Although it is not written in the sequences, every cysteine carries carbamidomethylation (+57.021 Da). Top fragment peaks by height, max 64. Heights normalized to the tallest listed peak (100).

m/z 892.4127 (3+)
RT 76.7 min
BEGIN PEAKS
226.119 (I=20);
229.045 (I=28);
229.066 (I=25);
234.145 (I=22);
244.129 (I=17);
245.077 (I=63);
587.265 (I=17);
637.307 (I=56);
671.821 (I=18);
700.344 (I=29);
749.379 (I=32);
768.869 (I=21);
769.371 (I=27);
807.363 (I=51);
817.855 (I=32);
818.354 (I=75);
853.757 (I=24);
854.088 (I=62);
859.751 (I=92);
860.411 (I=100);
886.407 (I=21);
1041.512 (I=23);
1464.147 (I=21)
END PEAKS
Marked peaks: 234.145 y2 | 637.307 y11++ | 817.855 y14++ | 245.077 b2 | 587.265 b5 | 700.344 b6 | 1041.512 b9 | 671.821 y12-H3PO4++ | 768.869 y14-H3PO4++ | 859.751 precursor-H3PO4+++ | 886.407 precursor-H2O+++ | 244.129 internal-DK | 769.371 y14-H3PO4++ iso1
Match: EDVDKLVQNPPS[+79.9663]PKAEEENNQSK (0.90)
Modifications: phosphorylation on S12
Theoretical neutral mass: 2674.2123 Da
Intensity explained: 50%
Neutral mass: 2674.216 Da
Order taken from the database: E1-D2, V3-K5, V7-N9, P10-S12, P13-Q21, S22-K23

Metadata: Source species: Caenorhabditis elegans. Sample details: material: whole animals, neuronal proteins labelled by TurboID; genotype: pan-neuronal pkc-1(A160E) gain of function; pan-neuronal TurboID; time: young adult; extract: streptavidin-enriched proteins, phosphopeptides. The sample was digested using trypsin. Setup: Q Exactive HF, HCD.